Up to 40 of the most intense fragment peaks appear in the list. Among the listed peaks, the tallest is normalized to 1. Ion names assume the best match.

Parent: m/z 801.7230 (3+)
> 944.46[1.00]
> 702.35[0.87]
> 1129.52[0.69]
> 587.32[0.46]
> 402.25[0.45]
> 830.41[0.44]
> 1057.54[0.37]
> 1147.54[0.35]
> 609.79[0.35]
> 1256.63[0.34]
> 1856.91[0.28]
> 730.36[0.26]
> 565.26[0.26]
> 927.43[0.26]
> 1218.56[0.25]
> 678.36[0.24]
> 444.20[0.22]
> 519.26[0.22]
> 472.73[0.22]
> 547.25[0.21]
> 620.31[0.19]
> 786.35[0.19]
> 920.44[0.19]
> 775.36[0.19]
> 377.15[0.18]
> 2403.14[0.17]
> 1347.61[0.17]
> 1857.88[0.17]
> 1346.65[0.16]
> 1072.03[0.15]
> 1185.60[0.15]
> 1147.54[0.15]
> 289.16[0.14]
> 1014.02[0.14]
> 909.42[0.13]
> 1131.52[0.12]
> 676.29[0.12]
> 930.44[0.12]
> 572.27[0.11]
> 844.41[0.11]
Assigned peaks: 289.16 y2+; 402.25 y3+; 587.32 y5+; 702.35 y6+; 830.41 y7+; 944.46 y8+; 472.73 y8++; 1057.54 y9+; 1185.60 y10+; 1256.63 y11+; 678.36 y12++; 1856.91 y17+; 1014.02 y19++; 377.15 b3+; 547.25 b5+; 676.29 b6+; 775.36 b7+; 1147.54 b11+; 1218.56 b12+; 1346.65 b13+; 927.43 y8-NH3+; 620.31 y11-NH3++; 920.44 y17-NH3++; 1129.52 b11-H2O+; 519.26 a5+
Hits: {"NFDGLEVDGTVAQINQDGQLNR": "near certain, 99%"}
Formula: C100H159N31O38 | Calculated monoisotopic mass: 2402.1462 Da | Precursor mass error: +0.4 ppm | Backbone bonds with an ion: 14 of 21

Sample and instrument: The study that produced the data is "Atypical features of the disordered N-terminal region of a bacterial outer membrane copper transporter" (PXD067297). Species of origin: Caulobacter vibrioides NA1000. Experimental condition: strain: NA1000; medium: PYE. Proteolysis was carried out with trypsin. The mass spectrometer was timsTOF Pro.